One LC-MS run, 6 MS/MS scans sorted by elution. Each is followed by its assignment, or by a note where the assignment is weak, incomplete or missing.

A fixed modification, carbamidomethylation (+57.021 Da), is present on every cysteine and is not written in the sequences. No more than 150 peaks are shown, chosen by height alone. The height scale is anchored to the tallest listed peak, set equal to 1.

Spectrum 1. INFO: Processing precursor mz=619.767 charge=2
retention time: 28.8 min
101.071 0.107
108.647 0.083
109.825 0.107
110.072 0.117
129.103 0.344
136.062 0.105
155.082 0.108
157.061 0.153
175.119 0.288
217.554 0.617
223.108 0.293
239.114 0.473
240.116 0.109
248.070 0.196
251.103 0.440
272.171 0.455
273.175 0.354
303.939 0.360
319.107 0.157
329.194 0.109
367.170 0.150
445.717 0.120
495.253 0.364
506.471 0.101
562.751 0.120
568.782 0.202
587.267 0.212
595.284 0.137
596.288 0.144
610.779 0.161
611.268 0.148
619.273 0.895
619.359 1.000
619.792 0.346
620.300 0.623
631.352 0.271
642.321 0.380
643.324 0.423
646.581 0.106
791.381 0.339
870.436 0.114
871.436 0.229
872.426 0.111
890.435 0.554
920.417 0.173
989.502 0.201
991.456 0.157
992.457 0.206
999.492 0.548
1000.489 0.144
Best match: CSAECGTGIQR
Confidence in the match: firm
Peak annotations: 791.381 [y7+], 175.119 [y1+], 631.352 [y6+], 248.070 [b2+], 920.417 [y8+], 319.107 [b3+], 991.456 [y9+], 101.071 [imm. Q]
Likely interfering peptide: THQEVPSEPGR, charge 2, m/z 618.80; its peaks: 239.114 [b2+], 329.194 [y3+], 367.170 [b3+], 595.284 [b5+], 642.321 [y6+], 870.436 [y8+]

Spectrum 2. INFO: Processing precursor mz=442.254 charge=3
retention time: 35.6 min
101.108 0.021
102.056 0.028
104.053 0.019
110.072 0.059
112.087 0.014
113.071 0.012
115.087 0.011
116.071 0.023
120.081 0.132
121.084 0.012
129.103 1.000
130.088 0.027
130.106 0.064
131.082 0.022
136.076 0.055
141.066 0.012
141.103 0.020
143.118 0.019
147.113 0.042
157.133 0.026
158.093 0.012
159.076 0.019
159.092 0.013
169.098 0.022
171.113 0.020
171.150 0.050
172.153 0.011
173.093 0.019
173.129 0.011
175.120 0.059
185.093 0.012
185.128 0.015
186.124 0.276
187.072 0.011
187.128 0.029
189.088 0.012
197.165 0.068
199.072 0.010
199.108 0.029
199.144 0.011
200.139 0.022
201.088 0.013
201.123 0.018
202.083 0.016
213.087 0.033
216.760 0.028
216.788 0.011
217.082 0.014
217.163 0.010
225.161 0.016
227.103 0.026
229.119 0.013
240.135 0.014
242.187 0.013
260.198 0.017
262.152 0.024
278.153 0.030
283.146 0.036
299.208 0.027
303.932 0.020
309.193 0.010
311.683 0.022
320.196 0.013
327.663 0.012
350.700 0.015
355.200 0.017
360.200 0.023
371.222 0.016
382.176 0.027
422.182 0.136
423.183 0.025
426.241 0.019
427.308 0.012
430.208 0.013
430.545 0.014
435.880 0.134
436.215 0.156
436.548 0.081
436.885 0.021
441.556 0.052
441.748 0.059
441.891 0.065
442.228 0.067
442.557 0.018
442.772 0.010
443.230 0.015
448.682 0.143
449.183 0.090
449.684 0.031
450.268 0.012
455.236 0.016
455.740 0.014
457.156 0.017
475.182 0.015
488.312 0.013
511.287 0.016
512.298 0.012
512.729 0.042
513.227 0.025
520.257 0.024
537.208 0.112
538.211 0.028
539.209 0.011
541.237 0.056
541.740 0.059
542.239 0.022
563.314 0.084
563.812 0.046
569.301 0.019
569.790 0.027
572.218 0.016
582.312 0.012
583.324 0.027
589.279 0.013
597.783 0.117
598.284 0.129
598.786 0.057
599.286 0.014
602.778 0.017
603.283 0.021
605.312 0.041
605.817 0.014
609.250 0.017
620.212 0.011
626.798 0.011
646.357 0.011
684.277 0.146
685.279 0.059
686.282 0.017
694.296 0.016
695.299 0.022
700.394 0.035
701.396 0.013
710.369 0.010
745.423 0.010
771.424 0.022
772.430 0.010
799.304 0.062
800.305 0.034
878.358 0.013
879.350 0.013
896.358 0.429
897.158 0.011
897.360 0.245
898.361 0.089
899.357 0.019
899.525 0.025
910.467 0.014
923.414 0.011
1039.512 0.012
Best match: AKPEKAPDVELK
Confidence in the match: good
Peak annotations: 129.103 [y1-H2O+], 563.314 [y10++], 130.106 [y1-H2O+ isotope], 563.812 [y10++ isotope], 147.113 [y1+], 700.394 [y6+], 102.056 [imm. E], 130.088 [y1-NH3+], 899.525 [y8+], 200.139 [b2+], 771.424 [y7+], 101.108 [imm. K], 426.241 [b4+], 260.198 [y2+], 350.700 [y6++], 242.187 [y2-H2O+], 701.396 [y6+ isotope], 488.312 [y4+], 450.268 [y8++], 772.430 [y7+ isotope]

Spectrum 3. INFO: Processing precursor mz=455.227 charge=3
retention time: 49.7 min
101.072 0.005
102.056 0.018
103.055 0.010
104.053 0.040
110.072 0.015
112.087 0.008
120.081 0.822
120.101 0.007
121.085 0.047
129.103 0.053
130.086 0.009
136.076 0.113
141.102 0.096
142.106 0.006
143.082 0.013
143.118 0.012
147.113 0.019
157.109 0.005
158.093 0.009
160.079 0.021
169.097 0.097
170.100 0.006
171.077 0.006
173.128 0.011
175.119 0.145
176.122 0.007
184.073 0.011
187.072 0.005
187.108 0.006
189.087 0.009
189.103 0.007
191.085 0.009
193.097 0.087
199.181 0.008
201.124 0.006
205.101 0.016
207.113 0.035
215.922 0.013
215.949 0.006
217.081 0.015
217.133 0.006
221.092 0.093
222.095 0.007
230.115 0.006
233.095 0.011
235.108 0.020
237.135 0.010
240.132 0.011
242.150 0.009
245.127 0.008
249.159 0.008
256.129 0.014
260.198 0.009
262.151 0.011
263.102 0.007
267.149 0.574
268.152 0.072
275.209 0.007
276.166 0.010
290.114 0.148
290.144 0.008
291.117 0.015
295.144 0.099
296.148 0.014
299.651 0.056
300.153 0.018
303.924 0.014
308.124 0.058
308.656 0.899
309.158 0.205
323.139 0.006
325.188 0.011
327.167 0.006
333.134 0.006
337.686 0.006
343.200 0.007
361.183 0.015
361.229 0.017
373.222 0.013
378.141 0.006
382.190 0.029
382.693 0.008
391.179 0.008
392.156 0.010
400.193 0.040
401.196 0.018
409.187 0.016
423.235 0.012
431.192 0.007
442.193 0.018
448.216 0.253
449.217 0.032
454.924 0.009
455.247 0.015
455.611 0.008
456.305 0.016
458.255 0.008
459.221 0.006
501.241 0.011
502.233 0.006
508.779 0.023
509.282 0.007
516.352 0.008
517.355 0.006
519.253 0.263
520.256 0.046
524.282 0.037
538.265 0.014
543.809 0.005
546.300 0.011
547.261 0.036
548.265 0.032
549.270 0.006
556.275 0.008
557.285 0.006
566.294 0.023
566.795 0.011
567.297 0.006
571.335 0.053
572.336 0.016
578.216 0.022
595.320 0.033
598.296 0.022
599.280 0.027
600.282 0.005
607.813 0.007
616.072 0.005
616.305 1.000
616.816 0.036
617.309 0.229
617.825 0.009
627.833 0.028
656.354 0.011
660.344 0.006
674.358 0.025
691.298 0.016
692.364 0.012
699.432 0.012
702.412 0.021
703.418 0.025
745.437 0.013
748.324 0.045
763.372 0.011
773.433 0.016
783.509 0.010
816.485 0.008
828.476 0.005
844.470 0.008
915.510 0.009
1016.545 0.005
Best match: MTDTSEKPLWR
Confidence in the match: good
Peak annotations: 175.119 [y1+], 571.335 [y4+], 104.053 [imm. M], 616.816 [y10++], 508.779 [y8++], 566.294 [y9++], 102.056 [imm. E], 572.336 [y4+ isotope], 205.101 [a2+], 699.432 [y5+], 566.795 [y9++ isotope], 233.095 [b2+], 158.093 [y1-NH3+], 915.510 [y7+], 112.087 [imm. R-NH3], 458.255 [y7++], 607.813 [y10-H2O++], 176.122 [y1+ isotope], 509.282 [y8++ isotope], 557.285 [y9-H2O++], 567.297 [y9++ 2nd isotope], 828.476 [y6+], 1016.545 [y8+], 157.109 [y1-H2O+]
Likely interfering peptide: FFPASADR, charge 2, m/z 455.73; its peaks: 290.144 [y2+], 295.144 [b2+], 361.183 [y3+], 448.216 [y4+], 519.253 [y5+], 616.305 [y6+], 763.372 [y7+]

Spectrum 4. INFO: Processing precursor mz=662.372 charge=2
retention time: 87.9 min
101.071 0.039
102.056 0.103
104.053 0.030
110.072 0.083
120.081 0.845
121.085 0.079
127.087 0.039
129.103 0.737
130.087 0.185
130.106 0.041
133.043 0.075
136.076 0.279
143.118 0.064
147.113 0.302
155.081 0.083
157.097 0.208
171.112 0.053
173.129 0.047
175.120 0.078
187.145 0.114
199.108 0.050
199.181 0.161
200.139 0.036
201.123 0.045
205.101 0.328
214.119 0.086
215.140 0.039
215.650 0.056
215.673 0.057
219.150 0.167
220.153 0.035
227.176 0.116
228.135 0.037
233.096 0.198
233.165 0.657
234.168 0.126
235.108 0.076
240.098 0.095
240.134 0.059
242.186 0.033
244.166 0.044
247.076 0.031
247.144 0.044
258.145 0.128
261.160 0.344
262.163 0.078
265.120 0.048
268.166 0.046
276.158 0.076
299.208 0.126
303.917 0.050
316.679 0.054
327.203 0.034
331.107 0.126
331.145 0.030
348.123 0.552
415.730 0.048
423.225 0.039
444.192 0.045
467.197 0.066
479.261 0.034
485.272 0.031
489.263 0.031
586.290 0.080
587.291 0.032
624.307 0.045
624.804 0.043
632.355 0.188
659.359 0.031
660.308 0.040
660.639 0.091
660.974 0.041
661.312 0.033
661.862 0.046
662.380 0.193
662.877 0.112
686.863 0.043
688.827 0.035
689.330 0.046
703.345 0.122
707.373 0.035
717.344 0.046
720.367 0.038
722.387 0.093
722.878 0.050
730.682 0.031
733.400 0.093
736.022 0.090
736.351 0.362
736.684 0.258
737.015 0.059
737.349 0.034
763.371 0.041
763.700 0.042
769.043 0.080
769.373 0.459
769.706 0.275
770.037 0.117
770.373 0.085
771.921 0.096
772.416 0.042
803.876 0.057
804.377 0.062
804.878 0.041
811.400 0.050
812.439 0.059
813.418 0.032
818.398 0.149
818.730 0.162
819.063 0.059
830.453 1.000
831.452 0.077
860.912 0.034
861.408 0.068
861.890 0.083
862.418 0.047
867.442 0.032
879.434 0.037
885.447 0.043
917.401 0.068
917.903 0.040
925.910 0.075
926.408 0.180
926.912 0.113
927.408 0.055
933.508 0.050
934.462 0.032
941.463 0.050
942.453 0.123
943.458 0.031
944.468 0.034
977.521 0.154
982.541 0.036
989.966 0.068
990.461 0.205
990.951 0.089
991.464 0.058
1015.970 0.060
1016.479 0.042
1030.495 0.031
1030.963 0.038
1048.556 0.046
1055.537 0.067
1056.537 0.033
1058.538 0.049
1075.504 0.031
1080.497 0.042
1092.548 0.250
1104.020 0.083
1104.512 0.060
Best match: KFDLLLDGQFK
Confidence in the match: tentative
Peak annotations: 120.081 [imm. F], 129.103 [y1-H2O+], 147.113 [y1+], 130.087 [y1-NH3+], 121.085 [imm. F isotope], 1048.556 [y9+], 130.106 [y1-H2O+ isotope], 101.071 [imm. Q], 707.373 [y6+], 479.261 [y4+]
Likely interfering peptide: TMDFPTPAAAFR, charge 2, m/z 662.82; its peaks: 175.120 [y1+], 233.096 [b2+], 348.123 [b3+], 632.355 [y6+], 733.400 [y7+], 830.453 [y8+], 977.521 [y9+], 1092.548 [y10+]

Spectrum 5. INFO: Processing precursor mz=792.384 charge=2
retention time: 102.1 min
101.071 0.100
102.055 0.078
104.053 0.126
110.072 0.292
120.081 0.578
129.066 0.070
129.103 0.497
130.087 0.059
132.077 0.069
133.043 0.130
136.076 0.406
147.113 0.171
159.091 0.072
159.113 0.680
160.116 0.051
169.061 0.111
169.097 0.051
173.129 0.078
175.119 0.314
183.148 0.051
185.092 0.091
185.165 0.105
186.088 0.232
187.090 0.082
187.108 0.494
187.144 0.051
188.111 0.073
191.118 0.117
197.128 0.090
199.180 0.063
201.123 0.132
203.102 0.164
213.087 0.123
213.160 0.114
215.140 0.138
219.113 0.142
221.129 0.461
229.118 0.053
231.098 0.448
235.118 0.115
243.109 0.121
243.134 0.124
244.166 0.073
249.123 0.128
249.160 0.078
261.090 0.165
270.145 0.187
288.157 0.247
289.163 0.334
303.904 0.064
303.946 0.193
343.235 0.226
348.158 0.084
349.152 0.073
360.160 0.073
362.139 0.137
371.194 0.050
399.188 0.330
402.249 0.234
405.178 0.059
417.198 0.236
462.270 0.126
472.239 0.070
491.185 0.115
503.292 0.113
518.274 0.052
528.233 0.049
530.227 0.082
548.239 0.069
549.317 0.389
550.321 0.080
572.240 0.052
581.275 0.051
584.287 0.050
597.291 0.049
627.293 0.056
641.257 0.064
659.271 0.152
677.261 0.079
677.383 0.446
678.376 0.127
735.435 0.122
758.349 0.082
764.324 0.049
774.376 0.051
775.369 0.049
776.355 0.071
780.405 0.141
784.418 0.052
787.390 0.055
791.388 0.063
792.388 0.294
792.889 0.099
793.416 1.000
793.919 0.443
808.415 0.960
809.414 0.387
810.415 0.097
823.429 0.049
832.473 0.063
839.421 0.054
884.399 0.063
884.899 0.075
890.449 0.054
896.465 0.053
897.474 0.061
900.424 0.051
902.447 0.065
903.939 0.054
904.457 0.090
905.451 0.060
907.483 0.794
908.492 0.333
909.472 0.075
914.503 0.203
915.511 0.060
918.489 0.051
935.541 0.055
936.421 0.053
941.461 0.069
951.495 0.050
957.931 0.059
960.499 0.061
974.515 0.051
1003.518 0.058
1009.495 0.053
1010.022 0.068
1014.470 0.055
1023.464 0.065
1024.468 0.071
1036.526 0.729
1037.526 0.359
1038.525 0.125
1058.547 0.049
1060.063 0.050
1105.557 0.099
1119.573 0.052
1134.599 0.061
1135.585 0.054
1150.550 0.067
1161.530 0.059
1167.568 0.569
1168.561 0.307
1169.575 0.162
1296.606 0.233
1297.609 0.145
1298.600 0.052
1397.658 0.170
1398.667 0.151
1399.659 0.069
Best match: SVTEMEVMQFLNR
Confidence in the match: firm
Peak annotations: 808.415 [y6+], 907.483 [y7+], 1036.526 [y8+], 159.113 [a2+], 120.081 [imm. F], 1167.568 [y9+], 187.108 [b2+], 231.098 [internal TE], 549.317 [y4+], 809.414 [y6+ isotope], 1037.526 [y8+ isotope], 289.163 [y2+], 908.492 [y7+ isotope], 399.188 [b4-H2O+], 175.119 [y1+], 1168.561 [y9+ isotope], 792.388 [p++], 288.157 [b3+], 417.198 [b4+], 402.249 [y3+], 1296.606 [y10+], 270.145 [b3-H2O+], 1397.658 [y11+], 261.090 [internal EM], 203.102 [internal TE-CO], 659.271 [b6-H2O+], 1398.667 [y11+ isotope], 1297.609 [y10+ isotope], 362.139 [internal TEM], 201.123 [internal VT], 104.053 [imm. M], 1038.525 [y8+ 2nd isotope], 213.087 [internal TE-H2O], 491.185 [internal TEME], 101.071 [imm. Q], 792.889 [p++ isotope], 810.415 [y6+ 2nd isotope], 530.227 [b5-H2O+], 550.321 [y4+ isotope], 173.129 [internal VT-CO], 102.055 [imm. E], 360.160 [internal MEV], 188.111 [b2+ isotope], 776.355 [b7+], 1399.659 [y11+ 2nd isotope], 548.239 [b5+], 1150.550 [y9-NH3+], 890.449 [y7-NH3+], 229.118 [internal EV], 169.097 [b2-H2O+], 160.116 [a2+ isotope], 584.287 [y9++]

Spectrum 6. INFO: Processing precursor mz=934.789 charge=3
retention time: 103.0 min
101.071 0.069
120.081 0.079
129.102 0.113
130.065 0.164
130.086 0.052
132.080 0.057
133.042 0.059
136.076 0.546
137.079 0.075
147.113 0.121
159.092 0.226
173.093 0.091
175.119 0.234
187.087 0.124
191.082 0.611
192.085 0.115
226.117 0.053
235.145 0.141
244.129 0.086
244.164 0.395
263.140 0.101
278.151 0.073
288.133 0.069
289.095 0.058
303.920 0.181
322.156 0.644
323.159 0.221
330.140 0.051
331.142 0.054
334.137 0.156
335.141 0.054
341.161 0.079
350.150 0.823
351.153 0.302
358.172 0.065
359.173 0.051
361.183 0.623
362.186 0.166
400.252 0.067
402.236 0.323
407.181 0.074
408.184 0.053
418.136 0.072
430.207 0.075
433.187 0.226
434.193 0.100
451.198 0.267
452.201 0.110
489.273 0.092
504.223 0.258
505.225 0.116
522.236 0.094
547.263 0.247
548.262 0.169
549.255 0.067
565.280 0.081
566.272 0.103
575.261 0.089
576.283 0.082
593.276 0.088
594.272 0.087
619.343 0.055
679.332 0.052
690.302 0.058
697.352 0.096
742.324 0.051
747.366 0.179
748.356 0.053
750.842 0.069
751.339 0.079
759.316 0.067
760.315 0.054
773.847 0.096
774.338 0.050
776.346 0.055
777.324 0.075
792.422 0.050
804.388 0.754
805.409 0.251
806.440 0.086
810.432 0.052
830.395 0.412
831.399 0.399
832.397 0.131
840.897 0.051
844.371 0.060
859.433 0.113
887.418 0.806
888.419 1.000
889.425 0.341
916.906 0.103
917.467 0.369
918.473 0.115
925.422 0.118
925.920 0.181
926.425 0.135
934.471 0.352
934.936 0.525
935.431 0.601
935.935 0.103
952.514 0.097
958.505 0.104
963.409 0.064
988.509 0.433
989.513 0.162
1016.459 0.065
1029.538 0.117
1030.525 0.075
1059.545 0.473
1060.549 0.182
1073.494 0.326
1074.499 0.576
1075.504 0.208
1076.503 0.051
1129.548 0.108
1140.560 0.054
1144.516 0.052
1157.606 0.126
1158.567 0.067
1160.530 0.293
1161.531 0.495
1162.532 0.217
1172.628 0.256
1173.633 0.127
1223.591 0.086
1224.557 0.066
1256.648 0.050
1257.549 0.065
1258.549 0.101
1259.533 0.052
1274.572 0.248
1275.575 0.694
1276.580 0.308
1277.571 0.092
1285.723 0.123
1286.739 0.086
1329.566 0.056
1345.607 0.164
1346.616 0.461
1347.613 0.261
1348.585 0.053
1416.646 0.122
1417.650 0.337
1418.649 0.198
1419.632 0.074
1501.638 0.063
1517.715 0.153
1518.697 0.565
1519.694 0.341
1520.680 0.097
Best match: NSQLDKNSEICQEVQAVCDALGVPK
Confidence in the match: good
Peak annotations: 887.418 [b8+], 244.164 [y2+], 1417.650 [b12+], 1418.649 [b12+ isotope], 1157.606 [y11+], 147.113 [y1+], 1029.538 [y10+], 859.433 [y8+], 129.102 [y1-H2O+], 1129.548 [b10+], 958.505 [y9+], 773.847 [b13++], 565.280 [b10++], 101.071 [imm. Q], 400.252 [y4+], 1016.459 [b9+], 133.042 [imm. C(cam)], 1140.560 [y11-NH3+], 130.086 [y1-NH3+], 330.140 [b3+], 1256.648 [y12+]
Likely interfering peptide: YWTAANSWGPWWGER, charge 2, m/z 933.91; its peaks: 175.119 [y1+], 350.150 [b2+], 361.183 [y3+], 451.198 [b3+], 522.236 [b4+], 547.263 [y4+], 593.276 [b5+], 830.395 [y6+], 1073.494 [y8+], 1160.530 [y9+], 1274.572 [y10+], 1345.607 [y11+], 1416.646 [y12+]

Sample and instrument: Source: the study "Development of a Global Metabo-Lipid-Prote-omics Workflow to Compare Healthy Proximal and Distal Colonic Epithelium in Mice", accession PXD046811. The origin of the sample is Mus musculus. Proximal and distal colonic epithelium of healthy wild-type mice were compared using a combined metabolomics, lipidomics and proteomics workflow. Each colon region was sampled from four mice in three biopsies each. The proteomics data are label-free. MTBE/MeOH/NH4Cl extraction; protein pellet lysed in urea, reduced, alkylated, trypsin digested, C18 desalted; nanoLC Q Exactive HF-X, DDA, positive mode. The sample: genotype: wild type; health: healthy. The proteins underwent trypsin digestion. Instrument: Q Exactive HF-X; fragmentation: HCD.